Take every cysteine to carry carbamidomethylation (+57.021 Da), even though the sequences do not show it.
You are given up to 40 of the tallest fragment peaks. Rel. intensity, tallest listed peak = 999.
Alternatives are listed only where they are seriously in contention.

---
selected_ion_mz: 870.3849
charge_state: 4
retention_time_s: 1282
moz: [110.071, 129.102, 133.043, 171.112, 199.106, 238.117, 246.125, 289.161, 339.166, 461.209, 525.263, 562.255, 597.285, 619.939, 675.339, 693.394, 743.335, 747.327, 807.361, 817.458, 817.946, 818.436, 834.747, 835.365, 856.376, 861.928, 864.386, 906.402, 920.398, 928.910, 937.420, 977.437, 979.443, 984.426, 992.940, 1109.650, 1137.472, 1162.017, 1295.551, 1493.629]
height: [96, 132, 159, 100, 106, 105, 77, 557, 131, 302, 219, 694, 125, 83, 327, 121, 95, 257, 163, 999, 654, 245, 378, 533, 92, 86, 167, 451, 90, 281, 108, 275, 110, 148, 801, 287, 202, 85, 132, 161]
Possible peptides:
  KAAEAHVDAHYYEQNEQPTGTCAACITGDNR via the M+1 peak [strong, 90%]
Modifications: only the fixed ones | Elemental formula: C143H217N45O53S2 | Cleavages seen: 15 of 30
Peak assignments:
ion	m/z
b17++	992.940
y5	562.255
y2	289.161
y7	835.365
y8	906.402
y6	675.339
y4	461.209
b16++	928.910
y9	977.437
y14++	747.327
y10	1137.472
b15++	864.386
b14++	807.361
y14	1493.629
immonium C(cam)	133.043
b17-NH3++	984.426
y12	1295.551
b11++	597.285
internal-PT	199.106
internal-PT-CO	171.112
immonium H	110.071
b13++	743.335
b16-NH3++	920.398
b21-H2O++	1162.017

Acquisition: Sample origin: Homo sapiens. Recorded for this sample: material: primary proximal tubular epithelial cells; method: SILAC spike-in (heavy reference), Q Exactive. Fragmentation mode: HCD.